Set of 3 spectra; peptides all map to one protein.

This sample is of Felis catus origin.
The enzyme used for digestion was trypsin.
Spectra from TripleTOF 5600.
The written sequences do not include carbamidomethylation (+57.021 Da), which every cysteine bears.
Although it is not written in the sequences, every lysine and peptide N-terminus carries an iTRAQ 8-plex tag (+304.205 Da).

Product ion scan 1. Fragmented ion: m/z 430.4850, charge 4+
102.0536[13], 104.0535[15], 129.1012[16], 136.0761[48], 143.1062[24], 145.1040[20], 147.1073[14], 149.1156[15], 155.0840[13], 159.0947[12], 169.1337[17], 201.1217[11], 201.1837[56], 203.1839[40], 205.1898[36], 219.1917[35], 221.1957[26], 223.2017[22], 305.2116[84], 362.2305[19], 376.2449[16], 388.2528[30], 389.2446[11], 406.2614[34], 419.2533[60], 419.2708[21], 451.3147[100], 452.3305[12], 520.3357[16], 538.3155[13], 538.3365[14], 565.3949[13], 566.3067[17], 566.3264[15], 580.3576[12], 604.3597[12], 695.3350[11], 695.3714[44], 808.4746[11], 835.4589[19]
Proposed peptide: NFELMEAEK
Confidence: 0.99
Lower-ranked matches: none
Ion assignments:
| m/z | ion |
|---|---|
| 451.3147 | y1 |
| 580.3576 | y2 |
| 419.2533 | b1 |
| 566.3264 | b2 |
| 695.3714 | b3 |
| 102.0536 | E immonium |
| 104.0535 | M immonium |
| 305.2116 | intact tag |

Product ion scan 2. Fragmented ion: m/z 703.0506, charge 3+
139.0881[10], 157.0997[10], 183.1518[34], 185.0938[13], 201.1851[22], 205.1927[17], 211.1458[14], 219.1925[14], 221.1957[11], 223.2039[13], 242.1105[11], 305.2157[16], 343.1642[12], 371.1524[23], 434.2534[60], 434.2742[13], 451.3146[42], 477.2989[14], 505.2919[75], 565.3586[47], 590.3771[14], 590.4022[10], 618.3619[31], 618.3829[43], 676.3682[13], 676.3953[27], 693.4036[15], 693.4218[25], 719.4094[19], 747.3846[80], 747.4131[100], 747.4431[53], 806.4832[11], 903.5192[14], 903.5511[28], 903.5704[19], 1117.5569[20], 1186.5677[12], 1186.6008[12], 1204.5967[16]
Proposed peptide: EALEPSGESPIQNK
Confidence: 0.99
Lower-ranked matches: none
Ion assignments:
| m/z | ion |
|---|---|
| 451.3146 | y1 |
| 565.3586 | y2 |
| 693.4218 | y3 |
| 903.5511 | y5 |
| 434.2534 | b1 |
| 505.2919 | b2 |
| 618.3829 | b3 |
| 747.4131 | b4 |
| 1117.5569 | b8 |
| 1204.5967 | b9 |
| 676.3953 | y3-NH3 |
| 1186.6008 | b9-H2O |
| 477.2989 | a2 |
| 590.3771 | a3 |
| 242.1105 | internal PSG |
| 371.1524 | internal EPSG |

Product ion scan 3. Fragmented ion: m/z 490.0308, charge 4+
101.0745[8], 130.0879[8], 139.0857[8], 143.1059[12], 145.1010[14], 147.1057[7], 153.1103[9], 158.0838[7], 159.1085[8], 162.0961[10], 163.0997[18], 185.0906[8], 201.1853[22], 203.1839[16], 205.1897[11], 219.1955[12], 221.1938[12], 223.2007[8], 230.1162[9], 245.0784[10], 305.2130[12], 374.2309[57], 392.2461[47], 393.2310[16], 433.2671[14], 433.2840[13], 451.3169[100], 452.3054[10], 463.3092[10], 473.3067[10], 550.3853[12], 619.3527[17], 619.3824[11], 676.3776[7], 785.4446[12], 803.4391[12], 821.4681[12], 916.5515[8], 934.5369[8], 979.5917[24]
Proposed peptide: SVQTTLQTDEVK
Confidence: 0.99
Lower-ranked matches: none
Ion assignments:
| m/z | ion |
|---|---|
| 451.3169 | y1 |
| 550.3853 | y2 |
| 619.3527 | y8^2+ |
| 392.2461 | b1 |
| 619.3824 | b3 |
| 821.4681 | b5 |
| 934.5369 | b6 |
| 473.3067 | b2-H2O |
| 916.5515 | b6-H2O |
| 463.3092 | a2 |
| 305.2130 | intact tag |

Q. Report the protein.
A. Erlin (ERLIN2, A0ABI7YK97).

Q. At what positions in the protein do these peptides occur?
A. SVQTTLQTDEVK (115-126), NFELMEAEK (236-244), EALEPSGESPIQNK (383-396).

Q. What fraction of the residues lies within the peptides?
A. 35 of 400 residues, which is 9%.